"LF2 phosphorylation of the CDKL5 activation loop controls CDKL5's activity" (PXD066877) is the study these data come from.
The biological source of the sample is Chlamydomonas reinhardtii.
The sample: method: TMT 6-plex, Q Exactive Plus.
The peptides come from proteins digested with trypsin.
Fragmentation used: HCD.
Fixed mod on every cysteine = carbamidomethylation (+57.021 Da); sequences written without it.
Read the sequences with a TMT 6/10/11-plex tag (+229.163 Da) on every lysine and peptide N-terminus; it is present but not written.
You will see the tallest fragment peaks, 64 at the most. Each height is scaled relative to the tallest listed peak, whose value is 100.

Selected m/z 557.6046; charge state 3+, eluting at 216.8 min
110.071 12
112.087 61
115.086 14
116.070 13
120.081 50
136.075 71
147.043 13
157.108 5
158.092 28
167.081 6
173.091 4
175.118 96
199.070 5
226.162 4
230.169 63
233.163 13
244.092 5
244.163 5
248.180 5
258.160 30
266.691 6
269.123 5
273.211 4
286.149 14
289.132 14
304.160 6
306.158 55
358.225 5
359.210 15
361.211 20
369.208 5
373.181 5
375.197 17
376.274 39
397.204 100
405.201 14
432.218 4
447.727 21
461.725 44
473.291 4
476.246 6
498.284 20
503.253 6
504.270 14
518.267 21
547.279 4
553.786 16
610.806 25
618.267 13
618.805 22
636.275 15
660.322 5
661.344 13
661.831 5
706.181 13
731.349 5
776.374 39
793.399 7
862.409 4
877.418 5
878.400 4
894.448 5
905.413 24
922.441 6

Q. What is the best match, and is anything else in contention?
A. ERYDEIANEM(+15.99)R
Estimated probability: 98%

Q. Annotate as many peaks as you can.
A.
mz,ion
175.118,y1
636.275,y5
878.400,y7
359.210,b1
258.160,b2++
793.399,b4
397.204,b4++
922.441,b5
461.725,b5++
518.267,b6++
553.786,b7++
610.806,b8++
157.108,y1-H2O
158.092,y1-NH3
618.267,y5-H2O
731.349,y6-H2O
498.284,b2-NH3
661.344,b3-NH3
776.374,b4-NH3
905.413,b5-NH3
894.448,a5
244.092,internal-NE
112.087,imm(R-NH3)
136.075,imm(Y)
230.169,cleaved tag

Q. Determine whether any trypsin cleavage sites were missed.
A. 1: after R2.

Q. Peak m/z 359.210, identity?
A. That peak, m/z 359.210, is b1: the first residue (E), charge 1+.

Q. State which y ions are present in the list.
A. y1, y5 and y7.